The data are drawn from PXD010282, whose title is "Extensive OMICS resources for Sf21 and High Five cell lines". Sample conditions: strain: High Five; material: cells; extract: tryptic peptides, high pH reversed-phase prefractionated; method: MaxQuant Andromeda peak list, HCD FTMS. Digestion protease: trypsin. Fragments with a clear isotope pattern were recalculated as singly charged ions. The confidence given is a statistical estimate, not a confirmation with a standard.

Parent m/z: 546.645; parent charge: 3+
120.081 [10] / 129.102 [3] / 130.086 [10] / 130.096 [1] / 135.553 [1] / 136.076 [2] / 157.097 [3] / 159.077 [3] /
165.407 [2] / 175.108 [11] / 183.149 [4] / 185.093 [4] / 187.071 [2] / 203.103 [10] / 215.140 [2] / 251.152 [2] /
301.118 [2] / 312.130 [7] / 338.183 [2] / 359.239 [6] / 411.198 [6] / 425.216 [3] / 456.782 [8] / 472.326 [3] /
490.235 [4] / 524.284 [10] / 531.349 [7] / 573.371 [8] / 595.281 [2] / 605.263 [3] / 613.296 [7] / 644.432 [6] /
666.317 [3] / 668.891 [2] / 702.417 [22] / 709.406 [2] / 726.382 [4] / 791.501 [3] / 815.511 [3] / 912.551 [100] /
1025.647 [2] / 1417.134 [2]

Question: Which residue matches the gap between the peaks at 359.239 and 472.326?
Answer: The gap comes to 113.087. The residue that fits is leucine or isoleucine (L/I), residue mass 113.084.

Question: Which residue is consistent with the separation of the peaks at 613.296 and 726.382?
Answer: The gap comes to 113.086. The residue that fits is leucine or isoleucine (L/I), residue mass 113.084.

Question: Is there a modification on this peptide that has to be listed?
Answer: No, there is none to report.

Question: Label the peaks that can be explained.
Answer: {"175.108": "a2", "185.093": "b2-18", "203.103": "b2", "215.140": "internal TL", "251.152": "internal HI", "312.130": "internal SSH", "338.183": "internal SHI", "359.239": "y3", "411.198": "internal VSSH", "425.216": "internal SSHI", "456.782": "y8^2", "472.326": "y4", "524.284": "b10-18^2", "573.371": "y5", "595.281": "b6-18", "613.296": "b6", "668.891": "y12^2", "702.417": "y6", "709.406": "y13-18^2", "726.382": "b7", "815.511": "y7", "912.551": "y8", "1025.647": "y9"}

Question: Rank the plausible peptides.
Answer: TTVSSHIPIETLLAR
Estimated confidence: near certain
Other possibilities: -

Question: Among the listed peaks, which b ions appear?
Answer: b2, b6 and b7.

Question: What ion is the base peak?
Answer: For m/z 912.551, the assignment is y8: the last 8 residues (PIETLLAR), charge 1+.

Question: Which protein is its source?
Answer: Vacuolar protein sorting-associated protein 16B (LOC113495218, A0A7E5VMY9, Trichoplusia ni), residues 322 to 336.

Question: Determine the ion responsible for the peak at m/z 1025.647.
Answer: The peak at m/z 1025.647 is assigned to y9, which represents the last 9 residues (IPIETLLAR), charge 1+.